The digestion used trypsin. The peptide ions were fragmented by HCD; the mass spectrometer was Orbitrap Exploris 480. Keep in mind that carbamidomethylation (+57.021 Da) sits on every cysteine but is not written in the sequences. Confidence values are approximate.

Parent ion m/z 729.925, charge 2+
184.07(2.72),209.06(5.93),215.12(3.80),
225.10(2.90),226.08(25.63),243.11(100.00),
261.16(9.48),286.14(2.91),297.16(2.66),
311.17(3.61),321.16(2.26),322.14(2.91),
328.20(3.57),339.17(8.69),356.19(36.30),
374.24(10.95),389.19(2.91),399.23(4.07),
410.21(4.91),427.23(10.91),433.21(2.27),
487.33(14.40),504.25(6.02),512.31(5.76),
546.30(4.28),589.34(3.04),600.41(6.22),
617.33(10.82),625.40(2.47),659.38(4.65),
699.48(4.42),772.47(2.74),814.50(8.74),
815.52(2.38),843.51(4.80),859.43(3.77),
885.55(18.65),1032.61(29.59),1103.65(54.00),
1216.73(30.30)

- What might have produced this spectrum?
  NQIAFADVIILNK
Chance of being right: 0.99

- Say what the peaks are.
  m/z 243.11: b2
m/z 1103.65: y10
m/z 356.19: b3
m/z 1216.73: y11
m/z 1032.61: y9
m/z 226.08: b2-NH3
m/z 885.55: y8
m/z 487.33: y4
m/z 374.24: y3
m/z 427.23: b4
m/z 261.16: y2
m/z 814.50: y7
m/z 339.17: b3-NH3
m/z 600.41: y5
m/z 410.21: b4-NH3
m/z 699.48: y6
m/z 215.12: a2
m/z 859.43: b8
m/z 286.14: internal ADV
m/z 225.10: b2-H2O
m/z 433.21: internal FADV

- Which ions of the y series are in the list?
  y2, y3, y4, y5, y6, y7, y8, y9, y10 and y11.

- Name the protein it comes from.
  GTPase, G3E family (SAMN05444581_11471, A0A1I4BFP9, Methylocapsa palsarum), residues 144 to 156.

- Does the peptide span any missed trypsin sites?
  There are none.

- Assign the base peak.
  At m/z 243.11: b2, corresponding to the first 2 residues (NQ), charge 1+.